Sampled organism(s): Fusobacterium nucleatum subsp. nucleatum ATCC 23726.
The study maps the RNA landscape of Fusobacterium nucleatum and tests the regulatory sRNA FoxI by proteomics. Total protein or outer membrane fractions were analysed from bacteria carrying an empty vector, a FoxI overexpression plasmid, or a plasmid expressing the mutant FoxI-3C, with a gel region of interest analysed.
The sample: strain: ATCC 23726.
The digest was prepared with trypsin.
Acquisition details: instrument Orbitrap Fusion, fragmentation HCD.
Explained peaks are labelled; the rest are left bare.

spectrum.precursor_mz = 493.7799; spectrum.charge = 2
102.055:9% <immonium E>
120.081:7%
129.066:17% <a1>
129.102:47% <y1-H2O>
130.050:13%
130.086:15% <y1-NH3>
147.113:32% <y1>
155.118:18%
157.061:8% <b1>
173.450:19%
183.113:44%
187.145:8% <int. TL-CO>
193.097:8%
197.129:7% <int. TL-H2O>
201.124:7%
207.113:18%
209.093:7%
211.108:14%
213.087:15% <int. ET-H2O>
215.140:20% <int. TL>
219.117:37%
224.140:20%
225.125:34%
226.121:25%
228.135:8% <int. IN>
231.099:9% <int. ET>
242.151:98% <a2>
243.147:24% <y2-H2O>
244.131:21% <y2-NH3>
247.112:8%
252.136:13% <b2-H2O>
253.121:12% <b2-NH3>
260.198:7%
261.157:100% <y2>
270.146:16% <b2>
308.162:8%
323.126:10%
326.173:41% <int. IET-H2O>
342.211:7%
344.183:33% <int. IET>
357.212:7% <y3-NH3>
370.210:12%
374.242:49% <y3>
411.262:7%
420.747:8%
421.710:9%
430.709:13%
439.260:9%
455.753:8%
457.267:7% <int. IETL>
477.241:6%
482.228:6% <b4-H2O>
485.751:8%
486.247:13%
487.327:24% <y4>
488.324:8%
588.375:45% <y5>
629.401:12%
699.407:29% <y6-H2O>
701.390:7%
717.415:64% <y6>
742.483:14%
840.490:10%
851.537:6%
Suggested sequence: [Acetyl]-NIETLINK
Chance of being right: 85%
Intensity explained: 63%
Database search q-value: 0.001
Residues the ladder does not order: none